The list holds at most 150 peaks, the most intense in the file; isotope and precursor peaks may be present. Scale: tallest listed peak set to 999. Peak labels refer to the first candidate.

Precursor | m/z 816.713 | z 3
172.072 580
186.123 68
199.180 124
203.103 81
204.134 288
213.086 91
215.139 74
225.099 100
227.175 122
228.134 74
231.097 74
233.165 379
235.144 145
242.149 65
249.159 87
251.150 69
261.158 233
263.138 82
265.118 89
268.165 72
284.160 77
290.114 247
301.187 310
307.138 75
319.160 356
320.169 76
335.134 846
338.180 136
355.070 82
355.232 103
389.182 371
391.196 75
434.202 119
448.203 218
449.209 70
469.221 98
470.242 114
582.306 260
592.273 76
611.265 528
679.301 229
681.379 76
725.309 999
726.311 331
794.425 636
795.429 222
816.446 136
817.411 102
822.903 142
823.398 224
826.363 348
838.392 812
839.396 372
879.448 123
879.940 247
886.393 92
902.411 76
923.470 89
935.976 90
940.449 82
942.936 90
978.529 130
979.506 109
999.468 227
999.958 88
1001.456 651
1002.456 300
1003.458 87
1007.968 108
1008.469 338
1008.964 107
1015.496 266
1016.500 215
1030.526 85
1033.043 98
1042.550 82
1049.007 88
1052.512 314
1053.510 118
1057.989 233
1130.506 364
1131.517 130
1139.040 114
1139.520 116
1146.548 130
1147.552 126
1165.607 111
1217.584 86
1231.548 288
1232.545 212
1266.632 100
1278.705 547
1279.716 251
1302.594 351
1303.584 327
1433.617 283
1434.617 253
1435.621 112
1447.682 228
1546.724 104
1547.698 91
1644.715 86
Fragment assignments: 172.072 b2; 186.123 y2-H2O; 203.103 internal-TE-CO; 204.134 y2; 213.086 internal-TE-H2O; 225.099 internal-SH; 228.134 internal-LN; 231.097 internal-TE; 235.144 internal-YV-CO; 251.150 internal-HL; 263.138 internal-YV; 307.138 a3; 319.160 y3; 320.169 internal-LSH-H2O; 335.134 b3; 338.180 internal-LSH; 391.196 internal-YLN; 434.202 b4; 448.203 y4; 449.209 y4 M+1; 469.221 internal-MLSH; 611.265 y5; 725.309 y6; 726.311 y6 M+1; 838.392 y7; 839.396 y7 M+1; 902.411 b8; 999.468 y17-NH3(2+); 1001.456 y8; 1002.456 y8 M+1; 1003.458 y8 M+2; 1007.968 y17(2+); 1015.496 b9; 1016.500 b9 M+1; 1130.506 y9; 1131.517 y9 M+1; 1139.040 y19(2+); 1146.548 b10; 1147.552 b10 M+1; 1217.584 b11; 1231.548 y10; 1232.545 y10 M+1; 1302.594 y11; 1433.617 y12; 1434.617 y12 M+1; 1435.621 y12 M+2; 1447.682 b13; 1546.724 y13
Ranked matches:
1. GNYVMLSHLMATEYLNYEDGK (99%)
Modified residues: none
Formula: C108H162N26O35S2
Theoretical neutral mass: 2447.1137 Da
Intensity explained: 55%
Backbone bonds with an ion: 15 of 20
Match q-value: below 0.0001
Protein: Methionine--tRNA ligase, cytoplasmic (NEZAVI_LOCUS15674, A0A9P0HTU9)
Position in protein: 562-582
Organism: Nezara viridula
Measured neutral mass: 2447.117 Da

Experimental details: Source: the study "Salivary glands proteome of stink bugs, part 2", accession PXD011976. Species of origin: Nezara viridula. Sample details: material: salivary glands; sex and stage: mature female; extract: soluble protein extract, trypsin digest. Protein digestion was performed with trypsin. Acquisition was done on Q Exactive Plus.